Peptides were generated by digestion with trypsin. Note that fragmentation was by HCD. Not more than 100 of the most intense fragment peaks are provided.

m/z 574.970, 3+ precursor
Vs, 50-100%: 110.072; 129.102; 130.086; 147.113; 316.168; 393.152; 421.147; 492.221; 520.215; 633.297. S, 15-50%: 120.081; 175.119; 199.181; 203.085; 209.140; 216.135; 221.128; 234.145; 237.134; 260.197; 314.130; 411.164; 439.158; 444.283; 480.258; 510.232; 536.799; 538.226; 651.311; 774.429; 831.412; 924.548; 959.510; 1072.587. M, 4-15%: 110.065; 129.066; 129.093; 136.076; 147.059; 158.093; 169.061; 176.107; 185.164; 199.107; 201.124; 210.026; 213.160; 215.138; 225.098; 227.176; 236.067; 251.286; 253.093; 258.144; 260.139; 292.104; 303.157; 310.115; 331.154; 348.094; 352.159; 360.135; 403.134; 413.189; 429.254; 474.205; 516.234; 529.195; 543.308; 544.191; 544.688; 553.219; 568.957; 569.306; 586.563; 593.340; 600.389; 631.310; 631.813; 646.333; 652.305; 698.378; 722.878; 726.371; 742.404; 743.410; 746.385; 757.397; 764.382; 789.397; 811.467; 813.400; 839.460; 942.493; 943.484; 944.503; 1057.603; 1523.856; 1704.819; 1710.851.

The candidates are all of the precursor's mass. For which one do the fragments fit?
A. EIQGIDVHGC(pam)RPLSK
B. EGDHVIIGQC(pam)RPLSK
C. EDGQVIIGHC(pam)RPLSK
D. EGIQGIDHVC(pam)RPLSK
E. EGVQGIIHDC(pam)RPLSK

B
Series b and y, matched ions: 5 for A, 13 for B, 5 for C, 5 for D and 5 for E.

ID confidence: 0.90
Assigned peaks:
y1-H2O+: 129.102
b4-H2O+: 421.147
H immonium: 110.072
b5-H2O+: 520.215
b6-H2O+: 633.297
y1-NH3+: 130.086
y1+: 147.113
y8+: 959.510
b5+: 538.226
y2+: 234.145
a5+: 510.232
y6+: 774.429
b4+: 439.158
internal II-CO: 199.181
a4+: 411.164
internal HV: 237.134
b6+: 651.311
y9++: 536.799
internal HV-CO: 209.140
y9+: 1072.587
y4+: 444.283
y2-H2O+: 216.135
y8++: 480.258
internal VI-CO: 185.164
b7-H2O+: 746.385
internal DH: 253.093
internal GDH: 310.115
b2-H2O+: 169.061
internal DH-CO: 225.098
internal C(pam)R: 331.154
internal VI: 213.160
y5+: 600.389
internal DHV: 352.159
y10++: 593.340
b11-H2O++ 13C: 631.813
internal II: 227.176
internal GQC(pam)R: 516.234
y8-NH3+: 942.493
b11-H2O++: 631.310
y6-NH3+: 757.397
internal LS: 201.124
internal GQC(pam): 360.135